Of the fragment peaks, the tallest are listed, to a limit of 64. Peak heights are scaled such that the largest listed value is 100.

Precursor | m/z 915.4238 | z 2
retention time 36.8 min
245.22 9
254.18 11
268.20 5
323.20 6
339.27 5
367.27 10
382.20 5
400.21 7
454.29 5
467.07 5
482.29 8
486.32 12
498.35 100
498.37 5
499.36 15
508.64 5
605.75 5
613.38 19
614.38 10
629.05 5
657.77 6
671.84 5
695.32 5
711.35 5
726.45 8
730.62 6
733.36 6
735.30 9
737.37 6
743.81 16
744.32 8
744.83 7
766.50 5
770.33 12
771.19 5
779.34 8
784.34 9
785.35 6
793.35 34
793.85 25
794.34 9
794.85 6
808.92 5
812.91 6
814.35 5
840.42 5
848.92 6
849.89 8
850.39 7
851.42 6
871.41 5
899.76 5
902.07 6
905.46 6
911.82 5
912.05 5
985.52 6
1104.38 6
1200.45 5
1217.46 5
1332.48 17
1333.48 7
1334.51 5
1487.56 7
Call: EAAQTDDNSGDLDPGVLL 90%
Share of listed intensity explained: 36%
Bonds covered: 6 of 17
Matched peaks: y2+ +LL (245.22), y5+ +PGV (498.35), y6+ +D (613.38), y7+ +L (726.45), y10+ +SGD (985.52), b4+ (400.21), b11+ (1104.38), b12+ +L (1217.46), b13+ +D (1332.48), b3-H2O+ (254.18), b4-H2O+ (382.20), b12-NH3+ (1200.45), y6+ iso1 (614.38), b13+ iso1 (1333.48)

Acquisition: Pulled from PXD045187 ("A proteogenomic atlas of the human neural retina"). organism=Homo sapiens. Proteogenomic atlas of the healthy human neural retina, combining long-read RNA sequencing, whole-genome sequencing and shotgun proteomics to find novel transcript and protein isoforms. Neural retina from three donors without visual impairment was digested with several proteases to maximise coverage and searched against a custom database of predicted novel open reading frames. Sample details: material: neural retina; clinical group: healthy (no visual impairment). Protease for the digest: chymotrypsin. Which instrument? timsTOF Pro 2. Fragments were measured at unit resolution, so match them within 0.5 m/z.